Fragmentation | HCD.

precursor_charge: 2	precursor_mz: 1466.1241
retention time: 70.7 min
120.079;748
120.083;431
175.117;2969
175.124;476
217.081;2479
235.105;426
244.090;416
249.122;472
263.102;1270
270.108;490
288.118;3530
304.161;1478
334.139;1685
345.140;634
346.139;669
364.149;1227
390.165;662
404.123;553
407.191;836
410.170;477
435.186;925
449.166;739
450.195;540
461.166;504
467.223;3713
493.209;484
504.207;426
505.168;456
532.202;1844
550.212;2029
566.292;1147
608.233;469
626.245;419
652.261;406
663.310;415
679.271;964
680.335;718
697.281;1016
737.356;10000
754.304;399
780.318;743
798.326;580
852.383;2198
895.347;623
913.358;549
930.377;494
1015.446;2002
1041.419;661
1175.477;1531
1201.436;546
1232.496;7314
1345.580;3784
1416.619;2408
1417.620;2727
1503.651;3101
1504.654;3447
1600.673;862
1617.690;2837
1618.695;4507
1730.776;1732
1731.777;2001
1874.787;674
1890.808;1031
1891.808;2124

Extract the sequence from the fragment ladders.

The precursor ion at m/z 1466.1241 carries charge 2+, so its neutral mass is 2930.234 Da.

y series, read from the C-terminus, starting from water plus a proton (19.018):
y1 175.117: +156.099 = R
y2 304.161: +129.044 = E
y3 467.223: +163.062 = Y
y4 566.292: +99.069 = V
y5 680.335: +114.043 = N
y6 737.356: +57.021 = G
y7 852.383: +115.027 = D
y8 1015.446: +163.063 = Y
y9 1175.477: +160.031 = C(+57.02)
y10 1232.496: +57.019 = G
y11 1345.580: +113.084 = L/I
y12 1416.619: +71.039 = A
y13 1503.651: +87.032 = S
y14 1617.690: +114.039 = N
y15 1730.776: +113.086 = L/I
y16 1890.808: +160.032 = C(+57.02)
What is left from the last y ion to MH+: 1040.43 = a gap of unknown composition

b ladder (N-terminus first), start = proton (1.007):
b2 217.081: +216.074 = maybe D + T, or E + S; order not shown
b3 288.118: +71.037 = A
b4 435.186: +147.068 = F
b5 550.212: +115.026 = D
b6 697.281: +147.069 = F
b7 798.326: +101.045 = T
b8 913.358: +115.032 = D
b9 1041.419: +128.061 = Q
b10 1201.436: +160.017 = C(+57.02)

The steps fix [216.074]AFDFTDQC[Carbamidomethyl]LNSALGC[Carbamidomethyl]YDGNVYER, where a mass stands for residues that they leave open. Read L as L or I.

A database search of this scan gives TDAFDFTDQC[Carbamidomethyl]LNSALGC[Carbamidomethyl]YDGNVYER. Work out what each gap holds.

216.074 = TD (calculated 216.075)
Whole peptide: calculated 2930.212 Da, measured 2930.234.

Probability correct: 0.99
Labelled peaks: imm F at 120.083; y1 at 175.117; b2 at 217.081; internal-FD-CO at 235.105; internal-DQ at 244.090; internal-FT at 249.122; internal-FD at 263.102; b3-H2O at 270.108; b3 at 288.118; y2 at 304.161; internal-DAF at 334.139; internal-TDQ at 345.140; internal-DFT-H2O at 346.139; internal-DFT at 364.149; internal-DQC[Carbamidomethyl] at 404.123; a4 at 407.191; internal-FDF at 410.170; b4 at 435.186; internal-DAFD at 449.166; y3-NH3 at 450.195; y3 at 467.223; internal-TDQC[Carbamidomethyl] at 505.168; b5-H2O at 532.202; b5 at 550.212; y4 at 566.292; y5-NH3 at 663.310; b6-H2O at 679.271; y5 at 680.335; b6 at 697.281; y6 at 737.356; b7-H2O at 780.318; b7 at 798.326; y7 at 852.383; b8-H2O at 895.347; b8 at 913.358; y8 at 1015.446; b9 at 1041.419; y9 at 1175.477; b10 at 1201.436; y10 at 1232.496; y11 at 1345.580; y12 at 1416.619; y12 iso1 at 1417.620; y13 at 1503.651; y13 iso1 at 1504.654; y14-NH3 at 1600.673; y14 at 1617.690; y14 iso1 at 1618.695; y15 at 1730.776; y15 iso1 at 1731.777; y16 at 1890.808; y16 iso1 at 1891.808